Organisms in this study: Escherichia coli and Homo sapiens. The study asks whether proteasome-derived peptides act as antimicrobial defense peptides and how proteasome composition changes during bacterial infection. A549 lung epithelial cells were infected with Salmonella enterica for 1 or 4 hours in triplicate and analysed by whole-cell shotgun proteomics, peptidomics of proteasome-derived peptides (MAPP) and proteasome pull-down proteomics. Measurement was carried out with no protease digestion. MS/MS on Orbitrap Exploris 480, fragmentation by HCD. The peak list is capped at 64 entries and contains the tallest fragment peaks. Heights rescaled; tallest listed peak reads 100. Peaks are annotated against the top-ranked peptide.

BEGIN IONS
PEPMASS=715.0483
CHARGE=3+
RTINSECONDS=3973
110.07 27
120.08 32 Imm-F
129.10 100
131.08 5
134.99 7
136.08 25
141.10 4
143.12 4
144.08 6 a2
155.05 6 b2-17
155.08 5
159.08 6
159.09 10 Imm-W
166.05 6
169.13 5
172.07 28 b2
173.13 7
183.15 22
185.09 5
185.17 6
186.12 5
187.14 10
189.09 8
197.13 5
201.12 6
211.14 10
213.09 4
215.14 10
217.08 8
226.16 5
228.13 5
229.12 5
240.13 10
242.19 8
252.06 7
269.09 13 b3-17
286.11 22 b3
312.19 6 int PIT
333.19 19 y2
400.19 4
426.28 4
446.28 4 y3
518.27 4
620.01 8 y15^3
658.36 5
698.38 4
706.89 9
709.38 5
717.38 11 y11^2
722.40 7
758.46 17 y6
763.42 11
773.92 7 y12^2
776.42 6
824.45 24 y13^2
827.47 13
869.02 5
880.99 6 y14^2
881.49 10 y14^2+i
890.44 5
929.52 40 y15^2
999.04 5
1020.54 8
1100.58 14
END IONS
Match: NGNPITIFQERDPSKIKW
Est. probability: 99%
Chemical formula: C97H151N27O28; Theoretical neutral mass: 2142.1222 Da; Precursor mass error: +0.4 ppm; Cleavages seen: 9 of 17; Source protein: Glyceraldehyde-3-phosphate dehydrogenase (GAPDH, P04406); Species: Homo sapiens